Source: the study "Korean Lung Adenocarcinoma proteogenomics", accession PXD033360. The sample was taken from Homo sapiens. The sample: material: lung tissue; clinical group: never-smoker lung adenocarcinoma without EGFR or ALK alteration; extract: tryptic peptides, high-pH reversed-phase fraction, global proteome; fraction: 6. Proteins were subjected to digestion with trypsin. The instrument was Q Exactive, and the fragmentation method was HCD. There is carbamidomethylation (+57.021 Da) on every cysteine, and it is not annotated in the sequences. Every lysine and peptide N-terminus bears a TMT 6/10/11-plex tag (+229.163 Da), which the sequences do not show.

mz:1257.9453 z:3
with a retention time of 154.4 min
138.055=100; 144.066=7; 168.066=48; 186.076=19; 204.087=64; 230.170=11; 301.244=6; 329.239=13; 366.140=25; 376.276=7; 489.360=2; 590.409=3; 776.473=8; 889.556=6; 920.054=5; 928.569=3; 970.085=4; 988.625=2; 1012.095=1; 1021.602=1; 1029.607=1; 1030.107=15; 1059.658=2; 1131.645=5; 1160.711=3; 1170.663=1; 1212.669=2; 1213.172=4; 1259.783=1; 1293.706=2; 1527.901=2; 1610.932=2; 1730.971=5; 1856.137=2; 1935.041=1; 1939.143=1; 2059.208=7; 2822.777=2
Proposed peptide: VPGNVTAVLGETLK carrying about 1915 Da of N-glycan of unsettled composition, taking the precursor as the M+1 isotope peak (90%)
Ions assigned:
- 138.055: oxonium HexNAc fragment
- 204.087: oxonium HexNAc
- 168.066: oxonium HexNAc-2H2O
- 366.140: oxonium HexHexNAc
- 186.076: oxonium HexNAc-H2O
- 1030.107: Y1++
- 329.239: b1+
- 230.170: cleaved tag
- 776.473: y5+
- 2059.208: Y1+
- 144.066: oxonium HexNAc fragment
- 376.276: y1+
- 301.244: a1+
- 889.556: y6+
- 1131.645: Y2++
- 1213.172: Y3++ isotope
- 590.409: y3+
- 1160.711: y9+
- 928.569: Y0++
- 1527.901: y13+
- 489.360: y2+
- 1856.137: Y0+
- 988.625: y7+
- 1293.706: Y4++
- 1212.669: Y3++
- 1059.658: y8+
- 1259.783: y10+